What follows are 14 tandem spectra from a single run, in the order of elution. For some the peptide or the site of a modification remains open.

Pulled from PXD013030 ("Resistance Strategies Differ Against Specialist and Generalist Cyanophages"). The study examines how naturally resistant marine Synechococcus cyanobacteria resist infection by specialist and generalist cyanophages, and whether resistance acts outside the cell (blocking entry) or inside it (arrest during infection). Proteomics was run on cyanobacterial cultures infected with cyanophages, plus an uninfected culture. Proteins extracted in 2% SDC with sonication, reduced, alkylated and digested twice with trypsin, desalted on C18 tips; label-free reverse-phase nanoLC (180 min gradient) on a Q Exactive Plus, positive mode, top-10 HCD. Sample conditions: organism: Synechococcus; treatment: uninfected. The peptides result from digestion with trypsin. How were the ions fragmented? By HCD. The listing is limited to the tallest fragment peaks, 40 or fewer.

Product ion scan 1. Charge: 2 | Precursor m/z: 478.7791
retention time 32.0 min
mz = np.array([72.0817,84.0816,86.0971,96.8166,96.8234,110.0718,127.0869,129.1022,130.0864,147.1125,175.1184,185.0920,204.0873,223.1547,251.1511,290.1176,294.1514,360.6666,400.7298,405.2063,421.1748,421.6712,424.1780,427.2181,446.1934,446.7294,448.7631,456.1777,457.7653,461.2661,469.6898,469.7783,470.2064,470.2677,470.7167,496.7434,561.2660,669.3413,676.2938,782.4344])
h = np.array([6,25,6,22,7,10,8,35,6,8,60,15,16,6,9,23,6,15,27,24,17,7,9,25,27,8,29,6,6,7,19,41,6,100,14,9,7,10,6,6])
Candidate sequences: no reliable match

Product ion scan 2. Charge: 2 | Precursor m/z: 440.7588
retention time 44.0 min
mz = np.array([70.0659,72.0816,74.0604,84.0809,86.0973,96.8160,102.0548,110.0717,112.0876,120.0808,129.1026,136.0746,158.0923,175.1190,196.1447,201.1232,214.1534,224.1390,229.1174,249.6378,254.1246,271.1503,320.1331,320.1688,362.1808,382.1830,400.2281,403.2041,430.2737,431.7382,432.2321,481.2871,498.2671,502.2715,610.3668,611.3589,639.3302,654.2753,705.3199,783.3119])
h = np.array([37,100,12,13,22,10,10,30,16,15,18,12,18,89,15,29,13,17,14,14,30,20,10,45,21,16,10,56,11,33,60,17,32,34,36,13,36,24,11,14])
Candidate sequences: no peptide assigned

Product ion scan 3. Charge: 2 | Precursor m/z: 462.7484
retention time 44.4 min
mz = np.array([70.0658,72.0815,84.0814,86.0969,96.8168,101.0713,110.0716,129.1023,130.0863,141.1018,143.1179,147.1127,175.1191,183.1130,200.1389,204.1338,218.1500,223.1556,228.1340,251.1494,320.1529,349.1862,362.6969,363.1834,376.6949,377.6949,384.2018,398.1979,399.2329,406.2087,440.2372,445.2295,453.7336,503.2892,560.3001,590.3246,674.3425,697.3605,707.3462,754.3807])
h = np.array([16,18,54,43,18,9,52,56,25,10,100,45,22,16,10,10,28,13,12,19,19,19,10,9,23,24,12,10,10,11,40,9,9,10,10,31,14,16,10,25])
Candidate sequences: no confident match

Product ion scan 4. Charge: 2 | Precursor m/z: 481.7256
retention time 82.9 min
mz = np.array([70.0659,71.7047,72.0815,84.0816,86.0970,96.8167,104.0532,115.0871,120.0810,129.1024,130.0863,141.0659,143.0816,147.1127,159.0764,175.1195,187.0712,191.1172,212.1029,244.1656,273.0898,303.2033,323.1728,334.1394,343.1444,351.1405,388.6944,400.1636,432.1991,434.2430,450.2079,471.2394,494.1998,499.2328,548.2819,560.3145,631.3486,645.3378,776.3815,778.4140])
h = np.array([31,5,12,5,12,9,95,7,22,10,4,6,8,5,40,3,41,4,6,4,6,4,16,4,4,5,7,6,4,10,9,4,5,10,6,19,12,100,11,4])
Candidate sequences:
1) DAMPNMGVK 99%
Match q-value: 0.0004
Fragment matches:
147.1127,y1
303.2033,y3
434.2430,y4
548.2819,y5
645.3378,y6
323.1728,y6++
776.3815,y7
388.6944,y7++
187.0712,b2
129.1024,y1-H2O
130.0863,y1-NH3
159.0764,a2
212.1029,internal PN
343.1444,internal MPN
400.1636,internal PNMG
499.2328,internal PNMGV
70.0659,immonium P
72.0815,immonium V
84.0816,immonium K-NH3
104.0532,immonium M

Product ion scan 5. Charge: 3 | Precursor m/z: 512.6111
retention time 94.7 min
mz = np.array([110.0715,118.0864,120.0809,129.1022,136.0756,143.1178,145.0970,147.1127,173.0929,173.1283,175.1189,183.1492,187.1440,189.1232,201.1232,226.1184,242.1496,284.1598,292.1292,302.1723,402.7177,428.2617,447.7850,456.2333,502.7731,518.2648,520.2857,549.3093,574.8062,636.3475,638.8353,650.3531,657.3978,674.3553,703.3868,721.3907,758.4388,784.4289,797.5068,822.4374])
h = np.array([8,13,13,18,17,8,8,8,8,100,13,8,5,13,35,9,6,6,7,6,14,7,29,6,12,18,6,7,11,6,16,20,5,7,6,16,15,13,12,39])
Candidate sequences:
1) HKGLAESSPQLAGAAV 90%
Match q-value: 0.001
Fragment matches:
118.0864,y1
189.1232,y2
636.3475,b6
518.2648,b10++
574.8062,b11++
638.8353,b13++
674.3553,b14++
242.1496,y3-H2O
110.0715,immonium H

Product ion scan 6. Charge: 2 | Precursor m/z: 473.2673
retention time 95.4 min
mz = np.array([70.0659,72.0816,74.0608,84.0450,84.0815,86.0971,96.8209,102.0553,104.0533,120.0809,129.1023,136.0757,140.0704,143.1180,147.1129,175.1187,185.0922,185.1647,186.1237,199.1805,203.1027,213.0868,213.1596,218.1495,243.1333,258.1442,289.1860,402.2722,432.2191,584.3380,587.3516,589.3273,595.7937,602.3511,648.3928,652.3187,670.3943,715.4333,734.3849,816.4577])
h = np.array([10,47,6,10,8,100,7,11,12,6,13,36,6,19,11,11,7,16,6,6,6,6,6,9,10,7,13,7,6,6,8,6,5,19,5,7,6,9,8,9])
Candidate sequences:
1) ETLEALAAK 95%
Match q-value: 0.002
Fragment matches:
147.1129,y1
218.1495,y2
289.1860,y3
402.2722,y4
602.3511,y6
715.4333,y7
129.1023,y1-H2O
584.3380,y6-H2O
213.0868,b2-H2O
102.0553,a1
203.1027,a2
74.0608,immonium T
84.0450,immonium E-H2O
84.0815,immonium K-NH3
86.0971,immonium L/I

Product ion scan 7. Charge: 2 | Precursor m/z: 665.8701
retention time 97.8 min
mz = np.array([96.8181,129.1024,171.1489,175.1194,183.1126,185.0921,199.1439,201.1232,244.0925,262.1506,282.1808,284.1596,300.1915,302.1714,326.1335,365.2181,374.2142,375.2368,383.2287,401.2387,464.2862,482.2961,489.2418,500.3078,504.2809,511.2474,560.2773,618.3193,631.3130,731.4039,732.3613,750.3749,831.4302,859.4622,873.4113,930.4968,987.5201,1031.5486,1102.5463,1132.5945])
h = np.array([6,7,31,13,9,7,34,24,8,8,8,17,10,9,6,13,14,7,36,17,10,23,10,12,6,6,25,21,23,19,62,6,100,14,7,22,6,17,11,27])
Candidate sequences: unassigned
A peptide near this m/z would explain some peaks: EVDQQLNELSR, charge 2, m/z 665.84; its peaks: y1 175.1194, y2 262.1506, y3 375.2368, y4 504.2809, y5 618.3193, y6 731.4039, y7 859.4622, y8 987.5201, y9 1102.5463

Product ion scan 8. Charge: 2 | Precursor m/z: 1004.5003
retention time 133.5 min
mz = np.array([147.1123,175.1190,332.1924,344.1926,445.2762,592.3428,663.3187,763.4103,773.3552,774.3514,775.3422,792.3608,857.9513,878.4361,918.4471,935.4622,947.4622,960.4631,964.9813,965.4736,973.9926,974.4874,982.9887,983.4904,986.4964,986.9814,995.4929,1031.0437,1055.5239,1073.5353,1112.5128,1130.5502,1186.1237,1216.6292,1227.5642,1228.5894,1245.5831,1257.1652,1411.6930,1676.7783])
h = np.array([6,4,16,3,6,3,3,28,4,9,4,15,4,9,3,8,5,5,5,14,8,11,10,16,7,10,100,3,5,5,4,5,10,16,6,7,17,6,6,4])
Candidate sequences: unassigned

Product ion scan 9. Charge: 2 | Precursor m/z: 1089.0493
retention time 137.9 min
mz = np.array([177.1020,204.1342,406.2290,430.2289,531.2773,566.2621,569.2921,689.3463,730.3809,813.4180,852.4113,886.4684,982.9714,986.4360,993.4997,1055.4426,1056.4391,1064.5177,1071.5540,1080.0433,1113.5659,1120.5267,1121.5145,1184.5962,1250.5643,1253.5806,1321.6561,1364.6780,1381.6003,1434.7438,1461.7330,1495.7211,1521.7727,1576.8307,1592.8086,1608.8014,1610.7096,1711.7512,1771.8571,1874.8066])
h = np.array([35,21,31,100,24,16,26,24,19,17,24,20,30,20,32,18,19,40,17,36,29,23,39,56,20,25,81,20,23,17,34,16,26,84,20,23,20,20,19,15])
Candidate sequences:
1) IVNEEASLHASNVMLYSTAK 99%
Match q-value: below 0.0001
Fragment matches:
406.2290,y4
569.2921,y5
813.4180,y7
1113.5659,y10
1184.5962,y11
1321.6561,y12
1434.7438,y13
1521.7727,y14
1592.8086,y15
982.9714,y18++
993.4997,b9
1364.6780,b13
1495.7211,b14
1608.8014,b15
1771.8571,b16
1080.0433,parent-H2O++

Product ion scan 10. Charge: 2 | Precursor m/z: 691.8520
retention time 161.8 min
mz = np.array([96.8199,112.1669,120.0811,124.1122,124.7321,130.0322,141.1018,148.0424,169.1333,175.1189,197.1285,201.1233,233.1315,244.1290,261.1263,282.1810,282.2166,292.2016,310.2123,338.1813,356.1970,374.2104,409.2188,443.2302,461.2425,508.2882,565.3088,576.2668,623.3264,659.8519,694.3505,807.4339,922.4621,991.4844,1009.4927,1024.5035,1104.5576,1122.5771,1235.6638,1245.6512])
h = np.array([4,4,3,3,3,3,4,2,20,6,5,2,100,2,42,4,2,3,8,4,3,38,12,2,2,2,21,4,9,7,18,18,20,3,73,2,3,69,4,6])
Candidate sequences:
1) M(ox)ILSDLEGVAYR 99%
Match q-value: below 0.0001
Fragment matches:
175.1189,y1
338.1813,y2
409.2188,y3
508.2882,y4
565.3088,y5
694.3505,y6
807.4339,y7
922.4621,y8
1009.4927,y9
1122.5771,y10
1235.6638,y11
261.1263,b2
374.2104,b3
461.2425,b4
576.2668,b5
991.4844,y9-H2O
1104.5576,y10-H2O
197.1285,b2-CH4SO
310.2123,b3-CH4SO
356.1970,b3-H2O
443.2302,b4-H2O
233.1315,a2
659.8519,parent-CH4SO++
201.1233,internal LS

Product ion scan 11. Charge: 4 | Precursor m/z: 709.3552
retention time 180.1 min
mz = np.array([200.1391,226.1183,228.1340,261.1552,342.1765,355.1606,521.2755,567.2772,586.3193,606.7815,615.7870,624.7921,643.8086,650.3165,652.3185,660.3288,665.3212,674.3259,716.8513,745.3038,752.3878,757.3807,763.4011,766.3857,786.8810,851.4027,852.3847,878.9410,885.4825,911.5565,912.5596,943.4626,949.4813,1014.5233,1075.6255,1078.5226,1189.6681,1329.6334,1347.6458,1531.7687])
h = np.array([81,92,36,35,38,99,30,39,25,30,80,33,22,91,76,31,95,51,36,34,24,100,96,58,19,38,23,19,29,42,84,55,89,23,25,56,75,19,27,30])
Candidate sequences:
1) AIPNTHLVMHGSSSVPQEWLEM(ox)INK 90%
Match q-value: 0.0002
Fragment matches:
261.1552,y2
521.2755,y4
650.3165,y5
763.4011,y6
949.4813,y7
1078.5226,y8
652.3185,y10++
716.8513,b14++
1531.7687,b15
766.3857,b15++
878.9410,b17++
943.4626,b18++
586.3193,y5-CH4SO
885.4825,y7-CH4SO
1014.5233,y8-CH4SO
643.8086,y10-NH3++
757.3807,b15-H2O++
200.1391,internal IN-CO
226.1183,internal PQ
228.1340,internal IN
355.1606,internal PQE

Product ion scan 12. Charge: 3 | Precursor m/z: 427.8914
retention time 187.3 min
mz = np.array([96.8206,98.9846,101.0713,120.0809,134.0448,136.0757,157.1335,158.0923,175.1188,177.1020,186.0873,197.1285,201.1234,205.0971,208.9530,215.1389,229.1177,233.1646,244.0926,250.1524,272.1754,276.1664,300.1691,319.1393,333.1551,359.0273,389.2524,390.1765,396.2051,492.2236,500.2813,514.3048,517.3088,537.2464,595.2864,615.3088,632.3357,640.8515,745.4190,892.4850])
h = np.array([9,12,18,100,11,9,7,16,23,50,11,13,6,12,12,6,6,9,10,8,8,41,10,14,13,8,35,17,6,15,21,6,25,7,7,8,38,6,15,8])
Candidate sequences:
1) GFNAFIDQITR 99%
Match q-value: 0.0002
Fragment matches:
175.1188,y1
276.1664,y2
389.2524,y3
517.3088,y4
632.3357,y5
745.4190,y6
892.4850,y7
205.0971,b2
319.1393,b3
390.1765,b4
537.2464,b5
158.0923,y1-NH3
500.2813,y4-NH3
250.1524,y4-H2O++
615.3088,y5-NH3
177.1020,a2
186.0873,internal NA
197.1285,internal IT-H2O
201.1234,internal ID-CO
215.1389,internal IT
229.1177,internal ID
244.0926,internal DQ
333.1551,internal FNA
101.0713,immonium Q
120.0809,immonium F

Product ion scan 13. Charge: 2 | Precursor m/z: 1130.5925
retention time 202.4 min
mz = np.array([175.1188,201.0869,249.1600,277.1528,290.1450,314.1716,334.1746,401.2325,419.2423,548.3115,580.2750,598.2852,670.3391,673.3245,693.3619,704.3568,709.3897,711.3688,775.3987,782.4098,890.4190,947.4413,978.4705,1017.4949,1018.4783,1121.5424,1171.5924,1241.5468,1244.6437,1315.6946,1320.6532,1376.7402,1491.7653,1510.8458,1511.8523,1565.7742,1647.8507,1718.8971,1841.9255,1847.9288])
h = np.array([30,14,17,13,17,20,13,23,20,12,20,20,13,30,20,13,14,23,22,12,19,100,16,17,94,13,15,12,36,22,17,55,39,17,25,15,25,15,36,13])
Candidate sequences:
1) EALVEAGVDPSAVAEIGAASYLK 90%
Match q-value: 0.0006
Fragment matches:
709.3897,y7
1376.7402,y14
1491.7653,y15
1647.8507,y17
1718.8971,y18
1847.9288,y19
201.0869,b2
314.1716,b3
670.3391,b7
1121.5424,b12-H2O

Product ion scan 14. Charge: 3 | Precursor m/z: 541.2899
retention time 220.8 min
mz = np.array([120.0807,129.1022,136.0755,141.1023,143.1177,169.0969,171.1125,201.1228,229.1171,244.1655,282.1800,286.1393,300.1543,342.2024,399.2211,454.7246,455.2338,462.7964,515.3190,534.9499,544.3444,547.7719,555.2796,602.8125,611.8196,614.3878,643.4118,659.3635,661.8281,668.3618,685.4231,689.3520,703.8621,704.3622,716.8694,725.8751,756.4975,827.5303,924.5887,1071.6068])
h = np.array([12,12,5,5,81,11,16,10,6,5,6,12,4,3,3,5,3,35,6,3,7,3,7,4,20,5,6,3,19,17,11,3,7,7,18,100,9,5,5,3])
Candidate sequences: unknown